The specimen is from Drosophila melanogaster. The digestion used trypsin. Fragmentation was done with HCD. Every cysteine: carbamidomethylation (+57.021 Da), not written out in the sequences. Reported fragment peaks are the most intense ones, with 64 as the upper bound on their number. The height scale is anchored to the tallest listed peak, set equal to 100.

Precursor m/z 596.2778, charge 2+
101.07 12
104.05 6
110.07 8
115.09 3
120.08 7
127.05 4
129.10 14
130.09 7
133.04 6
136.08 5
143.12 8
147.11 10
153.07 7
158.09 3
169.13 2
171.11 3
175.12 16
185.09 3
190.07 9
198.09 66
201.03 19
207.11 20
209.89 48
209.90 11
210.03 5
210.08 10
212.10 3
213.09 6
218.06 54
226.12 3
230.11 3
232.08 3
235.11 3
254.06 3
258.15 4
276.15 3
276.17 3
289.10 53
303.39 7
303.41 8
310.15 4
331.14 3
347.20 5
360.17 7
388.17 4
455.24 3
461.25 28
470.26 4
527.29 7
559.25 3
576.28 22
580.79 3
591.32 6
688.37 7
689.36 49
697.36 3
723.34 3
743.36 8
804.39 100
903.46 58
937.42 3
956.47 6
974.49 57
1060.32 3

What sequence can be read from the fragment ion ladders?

The 2+ precursor ion, m/z 596.2778, has neutral mass 1190.541 Da.

y ions, from the C-terminus, starting at water plus a proton (19.018):
y1 175.12: +156.10 = R
y2 276.17: +101.05 = T
y3 347.20: +71.03 = A
y4 461.25: +114.05 = N
y5 576.28: +115.03 = D
y6 689.36: +113.08 = L/I
y7 804.39: +115.03 = D
y8 903.46: +99.07 = V
y9 974.49: +71.03 = A
Subtract the last y ion from the whole peptide (MH+): 217.06 = possibly C(+57.02) + G

b series, N-terminal end first, starting from the mass of a proton (1.007):
b2 218.06: +217.05 = possibly C(+57.02) + G
b3 289.10: +71.04 = A
b4 388.17: +99.07 = V

These steps get as far as <217.05>AVDLDNATR, leaving the gaps open. Leu and Ile weigh the same, so both are written L.

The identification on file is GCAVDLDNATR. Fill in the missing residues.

GC[+57.0215] weighs 217.052, for the gap of 217.05.
Total: 1190.535 Da calculated, 1190.541 Da from the precursor.

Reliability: secure, 99%
Marked peaks: 804.39 y(7), 903.46 y(8), 974.49 y(9), 218.06 b(2), 289.10 b(3), 689.36 y(6), 461.25 y(4), 576.28 y(5), 175.12 y(1), 190.07 a(2), 143.12 AV-CO internal, 360.17 a(4), 133.04 imm C(cam), 347.20 y(3), 388.17 b(4), 276.17 y(2), 559.25 y(5)-NH3, 158.09 y(1)-NH3, 171.11 AV internal, 331.14 CAV internal, 232.08 CA internal